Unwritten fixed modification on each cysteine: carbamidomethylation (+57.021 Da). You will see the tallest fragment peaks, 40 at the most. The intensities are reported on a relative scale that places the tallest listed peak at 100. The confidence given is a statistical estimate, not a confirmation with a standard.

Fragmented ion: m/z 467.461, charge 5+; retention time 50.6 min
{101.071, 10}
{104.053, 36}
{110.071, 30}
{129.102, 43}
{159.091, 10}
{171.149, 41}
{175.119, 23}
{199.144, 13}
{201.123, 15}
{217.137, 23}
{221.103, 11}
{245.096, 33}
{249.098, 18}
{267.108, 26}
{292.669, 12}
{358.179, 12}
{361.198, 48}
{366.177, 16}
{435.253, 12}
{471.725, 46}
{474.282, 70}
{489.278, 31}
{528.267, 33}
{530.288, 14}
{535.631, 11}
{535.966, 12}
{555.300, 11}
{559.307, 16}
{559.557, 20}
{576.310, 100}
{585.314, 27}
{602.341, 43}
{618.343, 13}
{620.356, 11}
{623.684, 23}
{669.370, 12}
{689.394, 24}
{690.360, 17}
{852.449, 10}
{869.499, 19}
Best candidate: VVEHPEFLKAGKEPGLQIWR
Confidence in the match: highly likely, 90%
Modifications: none
Cleavages seen: 8 of 19
Protein: Gelsolin (GSN, P06396)
Precursor neutral mass: 2332.269 Da
Residues the ladder does not order: P5-E13, P14-L16
Ions assigned:
{101.071, 10} "imm Q"
{104.053, 36} "unassigned"
{110.071, 30} "imm H"
{129.102, 43} "unassigned"
{159.091, 10} "imm W"
{171.149, 41} "a2"
{175.119, 23} "y1"
{199.144, 13} "b2"
{201.123, 15} "unassigned"
{217.137, 23} "unassigned"
{221.103, 11} "unassigned"
{245.096, 33} "unassigned"
{249.098, 18} "unassigned"
{267.108, 26} "unassigned"
{292.669, 12} "unassigned"
{358.179, 12} "unassigned"
{361.198, 48} "y2"
{366.177, 16} "internal VEH"
{435.253, 12} "y7++"
{471.725, 46} "unassigned"
{474.282, 70} "y3"
{489.278, 31} "unassigned"
{528.267, 33} "unassigned"
{530.288, 14} "unassigned"
{535.631, 11} "unassigned"
{535.966, 12} "unassigned"
{555.300, 11} "unassigned"
{559.307, 16} "unassigned"
{559.557, 20} "unassigned"
{576.310, 100} "unassigned"
{585.314, 27} "y4-NH3"
{602.341, 43} "y4"
{618.343, 13} "unassigned"
{620.356, 11} "unassigned"
{623.684, 23} "y16+++"
{669.370, 12} "y17+++"
{689.394, 24} "unassigned"
{690.360, 17} "unassigned"
{852.449, 10} "unassigned"
{869.499, 19} "y7"

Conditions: Organism: Homo sapiens. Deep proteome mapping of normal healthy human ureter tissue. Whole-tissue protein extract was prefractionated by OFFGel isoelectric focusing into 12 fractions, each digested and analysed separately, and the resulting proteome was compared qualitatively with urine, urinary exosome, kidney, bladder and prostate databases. The method of fragmentation was HCD.